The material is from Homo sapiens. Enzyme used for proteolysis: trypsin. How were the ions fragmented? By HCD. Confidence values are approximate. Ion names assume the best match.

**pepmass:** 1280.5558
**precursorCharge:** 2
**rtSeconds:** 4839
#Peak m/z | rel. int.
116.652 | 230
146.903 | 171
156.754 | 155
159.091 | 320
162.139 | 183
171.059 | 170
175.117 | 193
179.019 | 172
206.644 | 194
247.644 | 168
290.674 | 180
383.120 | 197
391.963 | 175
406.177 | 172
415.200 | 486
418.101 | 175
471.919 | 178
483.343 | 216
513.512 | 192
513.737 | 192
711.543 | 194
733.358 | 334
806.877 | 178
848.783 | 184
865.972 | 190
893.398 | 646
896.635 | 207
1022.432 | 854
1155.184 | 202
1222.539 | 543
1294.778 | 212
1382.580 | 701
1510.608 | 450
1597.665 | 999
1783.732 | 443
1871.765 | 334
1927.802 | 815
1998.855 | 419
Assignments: 159.091: immonium W | 175.117: y1 | 415.200: b3 | 733.358: y7 | 893.398: y8 | 1022.432: y9 | 1222.539: y11 | 1382.580: y12 | 1510.608: y13 | 1597.665: y14 | 1783.732: y15 | 1927.802: y17 | 1998.855: y18
Proposed sequence: VEWFAGSWSQC[Carbamidomethyl]SIEC[Carbamidomethyl]GSGTQQR - 99%
Monoisotopic mass: 2559.0907 Da
Mass error: +2.5 ppm
Explained intensity: 60%
Source protein: Thrombospondin type-1 domain-containing protein 4 (THSD4, Q6ZMP0)
Location: 854-875
Stretches of unproven order: V1-W3, G6-S7, S12-I13, G16-Q21